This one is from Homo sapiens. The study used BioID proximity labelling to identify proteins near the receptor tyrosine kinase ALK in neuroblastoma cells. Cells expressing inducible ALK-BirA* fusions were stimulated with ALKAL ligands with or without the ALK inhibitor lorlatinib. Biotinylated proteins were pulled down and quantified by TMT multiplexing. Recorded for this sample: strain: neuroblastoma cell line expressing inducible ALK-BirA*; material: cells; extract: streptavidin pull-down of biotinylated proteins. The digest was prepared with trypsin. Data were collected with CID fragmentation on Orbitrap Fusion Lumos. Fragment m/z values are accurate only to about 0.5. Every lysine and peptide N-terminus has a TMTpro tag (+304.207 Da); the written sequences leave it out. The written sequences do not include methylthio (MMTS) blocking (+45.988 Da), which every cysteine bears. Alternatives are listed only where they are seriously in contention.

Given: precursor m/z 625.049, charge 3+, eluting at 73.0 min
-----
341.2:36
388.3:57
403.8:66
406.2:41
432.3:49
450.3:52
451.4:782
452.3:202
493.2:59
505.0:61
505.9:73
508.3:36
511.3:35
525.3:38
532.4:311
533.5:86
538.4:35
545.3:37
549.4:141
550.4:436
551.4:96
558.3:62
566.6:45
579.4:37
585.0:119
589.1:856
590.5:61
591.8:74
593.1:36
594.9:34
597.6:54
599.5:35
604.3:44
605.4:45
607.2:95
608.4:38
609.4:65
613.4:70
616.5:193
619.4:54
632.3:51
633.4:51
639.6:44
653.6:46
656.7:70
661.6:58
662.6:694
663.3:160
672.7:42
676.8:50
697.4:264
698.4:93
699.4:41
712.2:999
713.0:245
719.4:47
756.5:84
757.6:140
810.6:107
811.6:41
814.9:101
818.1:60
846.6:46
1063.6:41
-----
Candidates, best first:
1) EVVSSTGVLFVK: 99%
Mods: only the fixed ones | Formula: C74[13C]14H147N15[15N]4O24 | Theoretical neutral mass: 1872.1217 Da | Explained intensity: 61% | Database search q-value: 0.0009 | Protein match: Inactive tyrosine-protein kinase transmembrane receptor ROR1 (ROR1, Q01973) | Taxon: Homo sapiens | Observed mass: 1872.125 Da | Order not fixed by the main ion series: E1-V3, S5-V8
Peak annotations: 451.4 is y1+, 550.4 is y2+, 697.4 is y3+, 810.6 is y4+, 632.3 is b3+, 719.4 is b4+, 1063.6 is b8+, 589.1 is b9++, 662.6 is b10++, 712.2 is b11++, 406.2 is a1+, 532.4 is b8++ or y2-H2O+, 452.3 is y1+ iso1, 551.4 is y2+ iso1, 698.4 is y3+ iso1, 811.6 is y4+ iso1